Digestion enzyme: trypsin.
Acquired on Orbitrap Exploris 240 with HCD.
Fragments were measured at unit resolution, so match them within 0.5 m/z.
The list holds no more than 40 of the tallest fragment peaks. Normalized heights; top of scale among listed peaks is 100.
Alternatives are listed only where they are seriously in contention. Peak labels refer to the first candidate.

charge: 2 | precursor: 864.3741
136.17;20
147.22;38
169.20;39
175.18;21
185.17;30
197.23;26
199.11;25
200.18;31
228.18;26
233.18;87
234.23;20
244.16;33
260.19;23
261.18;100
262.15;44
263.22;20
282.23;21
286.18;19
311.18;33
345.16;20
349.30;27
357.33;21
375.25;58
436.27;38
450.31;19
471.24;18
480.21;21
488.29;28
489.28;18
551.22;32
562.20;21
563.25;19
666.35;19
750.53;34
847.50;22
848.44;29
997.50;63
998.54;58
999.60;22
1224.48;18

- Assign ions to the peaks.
  147.22: y1
233.18: a2
261.18: b2
349.30: y3
357.33: b3-H2O
375.25: b3
436.27: y4
471.24: b4-NH3
488.29: b4
551.22: y5
666.35: y6
997.50: y9

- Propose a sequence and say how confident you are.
  1) M(ox)LNIQDPSFDDSSDK | 99%

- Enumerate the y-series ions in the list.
  y1, y3, y4, y5, y6 and y9.

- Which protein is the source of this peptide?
  Prohibitin-2 (551944, A0A7M7RB08), residues 272 to 286.